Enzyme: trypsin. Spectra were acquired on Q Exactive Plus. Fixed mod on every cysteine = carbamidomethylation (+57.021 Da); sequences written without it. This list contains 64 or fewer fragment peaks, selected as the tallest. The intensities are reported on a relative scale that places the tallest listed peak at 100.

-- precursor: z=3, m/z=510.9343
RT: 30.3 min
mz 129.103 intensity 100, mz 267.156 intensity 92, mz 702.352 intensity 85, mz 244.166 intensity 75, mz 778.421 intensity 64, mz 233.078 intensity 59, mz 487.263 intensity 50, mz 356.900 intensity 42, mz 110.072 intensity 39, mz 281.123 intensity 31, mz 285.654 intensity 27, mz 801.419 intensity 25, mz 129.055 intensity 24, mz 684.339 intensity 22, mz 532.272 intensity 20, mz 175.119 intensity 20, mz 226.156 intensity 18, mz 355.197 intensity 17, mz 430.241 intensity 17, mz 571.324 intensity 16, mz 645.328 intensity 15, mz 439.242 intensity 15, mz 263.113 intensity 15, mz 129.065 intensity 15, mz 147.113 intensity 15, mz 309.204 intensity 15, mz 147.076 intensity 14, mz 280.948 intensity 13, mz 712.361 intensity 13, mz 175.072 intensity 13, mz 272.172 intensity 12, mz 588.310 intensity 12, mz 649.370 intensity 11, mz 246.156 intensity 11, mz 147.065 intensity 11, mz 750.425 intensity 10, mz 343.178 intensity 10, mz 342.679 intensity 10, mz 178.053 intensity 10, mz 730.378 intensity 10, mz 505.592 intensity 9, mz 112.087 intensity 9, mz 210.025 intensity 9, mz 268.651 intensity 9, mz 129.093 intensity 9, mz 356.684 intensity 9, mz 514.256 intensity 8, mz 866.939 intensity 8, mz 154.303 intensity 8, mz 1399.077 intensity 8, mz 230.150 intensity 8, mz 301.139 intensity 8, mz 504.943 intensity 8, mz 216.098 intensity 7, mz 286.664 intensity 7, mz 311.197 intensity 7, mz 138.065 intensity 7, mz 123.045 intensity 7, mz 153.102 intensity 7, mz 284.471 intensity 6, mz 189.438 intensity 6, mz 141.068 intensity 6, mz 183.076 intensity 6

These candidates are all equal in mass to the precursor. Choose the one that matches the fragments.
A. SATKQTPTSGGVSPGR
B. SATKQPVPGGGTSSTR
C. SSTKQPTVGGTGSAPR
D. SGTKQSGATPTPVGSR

C - SSTKQPTVGGTGSAPR. In terms of matched b and y ions, the counts are 2 for A, 1 for B, 11 for C and 1 for D.

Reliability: 99%
Peak annotations:
702.352,y8
487.263,y5
285.654,y6-H2O++
801.419,y9
684.339,y8-H2O
532.272,b5
175.119,y1
355.197,internal PTVG
430.241,y4
645.328,y7
147.076,a2
712.361,b7-H2O
175.072,b2
272.172,y2
588.310,y6
730.378,b7
112.087,Imm-R-NH3
356.684,b7-H2O++
216.098,internal GGT